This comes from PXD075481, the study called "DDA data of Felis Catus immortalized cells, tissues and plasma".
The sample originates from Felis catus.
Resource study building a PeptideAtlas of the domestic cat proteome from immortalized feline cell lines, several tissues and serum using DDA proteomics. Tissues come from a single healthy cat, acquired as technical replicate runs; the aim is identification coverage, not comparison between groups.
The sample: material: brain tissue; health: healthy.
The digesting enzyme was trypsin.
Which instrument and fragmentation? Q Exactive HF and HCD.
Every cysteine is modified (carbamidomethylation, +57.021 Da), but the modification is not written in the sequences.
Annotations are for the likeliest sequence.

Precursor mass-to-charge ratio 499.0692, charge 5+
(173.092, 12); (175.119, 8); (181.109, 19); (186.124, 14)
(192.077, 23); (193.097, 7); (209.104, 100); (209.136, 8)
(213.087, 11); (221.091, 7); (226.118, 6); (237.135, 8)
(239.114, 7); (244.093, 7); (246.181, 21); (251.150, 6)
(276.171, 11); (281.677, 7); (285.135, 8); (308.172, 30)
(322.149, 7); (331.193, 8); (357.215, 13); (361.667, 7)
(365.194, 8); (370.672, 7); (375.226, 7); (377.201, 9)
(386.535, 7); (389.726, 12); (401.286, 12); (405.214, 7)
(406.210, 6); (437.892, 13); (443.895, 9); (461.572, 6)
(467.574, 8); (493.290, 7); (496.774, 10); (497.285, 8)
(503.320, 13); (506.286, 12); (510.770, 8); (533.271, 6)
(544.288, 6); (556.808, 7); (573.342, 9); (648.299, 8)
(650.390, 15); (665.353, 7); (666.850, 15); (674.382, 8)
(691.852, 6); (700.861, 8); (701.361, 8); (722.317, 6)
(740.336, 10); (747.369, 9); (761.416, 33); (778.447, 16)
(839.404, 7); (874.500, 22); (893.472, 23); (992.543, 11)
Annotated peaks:
- y2, 246.181
- y3, 375.226
- y4, 503.320
- y5, 650.390
- y7, 778.447
- y7++, 389.726
- y8, 893.472
- y9, 992.543
- y9++, 496.774
- b2, 209.104
- b3, 308.172
- b4, 365.194
- b5, 493.290
- b7++, 331.193
- b10++, 510.770
- b11+++, 386.535
- b13+++, 443.895
- b14++, 700.861
- b14+++, 467.574
- y3-H2O, 357.215
- y7-NH3, 761.416
- b14-H2O++, 691.852
- a2, 181.109
- internal AT, 173.092
- internal GK, 186.124
- internal PD, 213.087
- internal HV, 237.135
- internal DGA, 244.093
- internal FK, 276.171
- internal FH, 285.135
- internal FKE, 405.214
- b14++ iso1, 701.361
Call: AHVGKPAPDFHATAVVDGAFKEVK
Assignment confidence: 0.99
Calculated mass: 2490.3019 Da | Precursor mass error: +3.1 ppm | Share of listed intensity explained: 63% | Backbone bonds with an ion: 16 of 23 | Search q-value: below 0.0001